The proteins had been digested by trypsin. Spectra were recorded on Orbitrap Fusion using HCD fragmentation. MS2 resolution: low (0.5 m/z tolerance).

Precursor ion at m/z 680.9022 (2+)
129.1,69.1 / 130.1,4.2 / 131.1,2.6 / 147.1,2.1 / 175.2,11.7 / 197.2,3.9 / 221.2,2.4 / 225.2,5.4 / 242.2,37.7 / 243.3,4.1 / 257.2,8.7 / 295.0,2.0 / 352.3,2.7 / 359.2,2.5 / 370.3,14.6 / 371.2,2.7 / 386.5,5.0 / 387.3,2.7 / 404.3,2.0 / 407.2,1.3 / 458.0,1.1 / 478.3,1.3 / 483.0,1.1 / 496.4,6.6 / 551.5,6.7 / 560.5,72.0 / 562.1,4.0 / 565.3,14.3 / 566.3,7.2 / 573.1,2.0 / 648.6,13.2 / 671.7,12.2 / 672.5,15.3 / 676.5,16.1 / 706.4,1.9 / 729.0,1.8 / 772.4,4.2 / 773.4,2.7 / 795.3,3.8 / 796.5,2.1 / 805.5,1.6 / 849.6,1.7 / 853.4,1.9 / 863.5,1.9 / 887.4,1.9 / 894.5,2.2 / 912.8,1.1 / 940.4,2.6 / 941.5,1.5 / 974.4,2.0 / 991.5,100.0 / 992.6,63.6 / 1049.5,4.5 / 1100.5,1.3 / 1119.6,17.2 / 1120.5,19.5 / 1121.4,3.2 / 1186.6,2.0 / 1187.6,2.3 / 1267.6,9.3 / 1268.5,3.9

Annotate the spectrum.
175.2 y1 +R, 404.3 y3 +TK, 795.3 y6 +DFE, 894.5 y7 +V, 991.5 y8 +P, 496.4 y8²⁺, 1119.6 y9 +K, 560.5 y9²⁺, 242.2 b2 +LK, 370.3 b3 +K, 1186.6 b10, 387.3 y3-NH3, 225.2 b2-NH3, 352.3 b3-H2O, 940.4 b8-NH3, 671.7 parent-H2O²⁺, 371.2 b3 13C, 796.5 y6 13C, 941.5 b8-NH3 13C, 992.6 y8 13C

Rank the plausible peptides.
{"LKKPVDFETKR": 0.98}